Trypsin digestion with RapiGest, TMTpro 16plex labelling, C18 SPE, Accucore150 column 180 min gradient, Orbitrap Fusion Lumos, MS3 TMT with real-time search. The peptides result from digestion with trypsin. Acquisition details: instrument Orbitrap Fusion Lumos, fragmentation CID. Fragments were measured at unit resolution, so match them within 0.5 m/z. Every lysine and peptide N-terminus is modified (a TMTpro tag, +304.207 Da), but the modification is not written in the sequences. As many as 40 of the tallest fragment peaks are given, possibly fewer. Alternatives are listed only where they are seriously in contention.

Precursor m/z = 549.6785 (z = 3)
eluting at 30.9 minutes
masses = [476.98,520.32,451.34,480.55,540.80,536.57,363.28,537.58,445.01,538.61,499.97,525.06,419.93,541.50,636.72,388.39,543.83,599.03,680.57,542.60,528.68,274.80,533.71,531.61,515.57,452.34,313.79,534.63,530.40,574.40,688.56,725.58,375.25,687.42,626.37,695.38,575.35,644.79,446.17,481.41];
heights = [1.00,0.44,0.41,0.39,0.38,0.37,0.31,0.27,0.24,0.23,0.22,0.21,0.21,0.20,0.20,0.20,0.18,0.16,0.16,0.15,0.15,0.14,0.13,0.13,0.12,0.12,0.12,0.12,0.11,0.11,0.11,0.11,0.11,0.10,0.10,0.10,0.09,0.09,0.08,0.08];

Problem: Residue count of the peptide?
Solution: 9 amino acid residues.

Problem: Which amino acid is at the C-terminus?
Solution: Lysine, K.

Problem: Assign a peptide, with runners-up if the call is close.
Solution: HLAVLNFPK, confident

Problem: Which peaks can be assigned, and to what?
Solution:
ion	m/z
b3++	313.79
b4++	363.28
b5++	419.93
y1	451.34
y1 13C	452.34
b6++	476.98
y2-H2O	530.40
prec-H2O+++	543.83
b8++	599.03
b3	626.37
y3	695.38
b4	725.58

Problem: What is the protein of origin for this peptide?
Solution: Origin recognition complex subunit 5 (ORC5, O43913), residues 227 to 235.

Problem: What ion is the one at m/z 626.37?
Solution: You are looking at b3 at m/z 626.37, which corresponds to the first 3 residues (HLA), charge 1+.